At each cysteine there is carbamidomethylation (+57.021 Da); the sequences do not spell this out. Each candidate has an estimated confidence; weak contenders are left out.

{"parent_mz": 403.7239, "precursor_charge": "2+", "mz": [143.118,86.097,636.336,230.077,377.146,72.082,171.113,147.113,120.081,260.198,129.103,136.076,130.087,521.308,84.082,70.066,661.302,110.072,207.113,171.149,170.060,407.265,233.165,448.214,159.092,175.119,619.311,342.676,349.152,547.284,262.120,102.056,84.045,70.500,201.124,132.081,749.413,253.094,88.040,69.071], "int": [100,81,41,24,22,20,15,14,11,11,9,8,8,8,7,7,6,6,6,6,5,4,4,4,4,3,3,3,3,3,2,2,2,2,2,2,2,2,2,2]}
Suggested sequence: GLDNFIK - confident, 99%
Chemical formula: C37H59N9O11; Calculated mass: 805.4334 Da; Precursor error: -0.2 ppm; Intensity explained: 78%; Bond coverage: 6 of 6; Protein match: Glycosyltransferase (HWQ14_12985, A0A7H8UFG2); Position in protein: 234-240; Taxon: Enterobacter cloacae; Precursor neutral mass: 805.433 Da
What each peak is:
Imm-K-NH3: 84.082
Imm-L/I: 86.097
Imm-D: 88.040
Imm-F: 120.081
y1-H2O: 129.103
y1-NH3: 130.087
a2: 143.118
y1: 147.113
b2: 171.113
DN internal: 230.077
y2: 260.198
NF internal: 262.120
DNF internal: 377.146
y3: 407.265
y4: 521.308
y5-NH3: 619.311
y5: 636.336
y6: 749.413

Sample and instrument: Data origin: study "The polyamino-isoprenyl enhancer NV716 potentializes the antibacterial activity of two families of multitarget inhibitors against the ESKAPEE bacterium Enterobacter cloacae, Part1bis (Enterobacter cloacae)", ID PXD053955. This one is from Enterobacter cloacae. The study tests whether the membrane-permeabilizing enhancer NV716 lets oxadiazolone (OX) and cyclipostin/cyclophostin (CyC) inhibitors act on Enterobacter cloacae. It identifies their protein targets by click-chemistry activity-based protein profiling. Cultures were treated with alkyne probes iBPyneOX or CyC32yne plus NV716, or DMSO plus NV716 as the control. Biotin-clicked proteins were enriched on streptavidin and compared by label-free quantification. Experimental condition: strain: ATCC 23355; material: cell lysate; extract: streptavidin enrichment of click-labelled proteins. The digest was prepared with trypsin. The mass spectrometer used for acquisition was Q Exactive Plus. Fragment m/z values are singly charged equivalents where a charge could be assigned, and as recorded otherwise.